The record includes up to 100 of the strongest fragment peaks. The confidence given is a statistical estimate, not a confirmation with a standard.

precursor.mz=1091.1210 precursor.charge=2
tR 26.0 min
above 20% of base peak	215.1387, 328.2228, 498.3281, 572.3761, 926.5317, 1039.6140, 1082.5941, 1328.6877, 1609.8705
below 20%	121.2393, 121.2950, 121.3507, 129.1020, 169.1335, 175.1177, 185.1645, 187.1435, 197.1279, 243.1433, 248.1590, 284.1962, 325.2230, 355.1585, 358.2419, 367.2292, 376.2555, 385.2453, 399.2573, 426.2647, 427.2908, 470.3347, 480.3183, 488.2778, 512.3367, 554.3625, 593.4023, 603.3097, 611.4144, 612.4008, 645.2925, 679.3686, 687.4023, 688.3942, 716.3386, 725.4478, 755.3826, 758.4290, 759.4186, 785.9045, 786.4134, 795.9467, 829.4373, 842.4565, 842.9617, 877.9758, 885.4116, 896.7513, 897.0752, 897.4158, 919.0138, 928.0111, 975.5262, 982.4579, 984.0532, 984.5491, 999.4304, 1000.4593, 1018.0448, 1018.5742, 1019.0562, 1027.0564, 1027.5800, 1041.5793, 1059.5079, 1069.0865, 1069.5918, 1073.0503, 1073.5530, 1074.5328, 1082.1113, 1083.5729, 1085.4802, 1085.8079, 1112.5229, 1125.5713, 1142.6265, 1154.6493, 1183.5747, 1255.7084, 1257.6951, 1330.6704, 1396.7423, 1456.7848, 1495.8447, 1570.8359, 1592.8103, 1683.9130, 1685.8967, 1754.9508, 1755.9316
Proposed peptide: TIIVAINKC[+71.0371]DLPAADPVKTK (0.90)
PTMs: propionamide on C9
Monoisotopic mass: 2180.2239 Da
Error: +1.6 ppm
Bond coverage: 14 of 19
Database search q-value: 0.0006
Protein: Translation initiation factor IF-2 (infB, B2UQQ3)
Residues: 286-305
Precursor neutral mass: 2180.227 Da
Order not fixed by the main ion series: T1-I2, P12-A14, P16-V17, T19-K20
Explained peaks:
129.1020,y1-H2O
187.1435,a2
197.1279,b2-H2O
215.1387,b2
243.1433,int. NK
248.1590,y2
284.1962,int. IVA
325.2230,int. PVK
328.2228,b3
355.1585,int. PAAD
358.2419,y3-H2O
376.2555,y3
427.2908,b4
470.3347,a5
480.3183,b5-H2O
498.3281,b5
554.3625,y5-H2O
572.3761,y5
593.4023,b6-H2O
611.4144,b6
687.4023,y6
725.4478,b7
842.4565,y15²⁺
842.9617,y15²⁺ iso1
877.9758,y16²⁺
926.5317,y9
984.0532,y18²⁺
984.5491,y18²⁺ iso1
1039.6140,y10
1082.1113,parent-H2O²⁺
1082.5941,parent-NH3²⁺
1142.6265,b10
1154.6493,y11
1255.7084,b11
1328.6877,y12
1456.7848,y13
1570.8359,y14
1609.8705,b15
1683.9130,y15
1754.9508,y16

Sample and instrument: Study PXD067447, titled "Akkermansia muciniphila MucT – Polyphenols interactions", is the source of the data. Origin (species): Akkermansia muciniphila ATCC BAA-835. Sample details: strain: MucT (ATCC BAA-835); material: cells; medium: basal medium; treatment: vehicle control; time: 21 h. Protease for the digest: trypsin. Mass spectrometer Orbitrap Exploris 480, fragmentation HCD.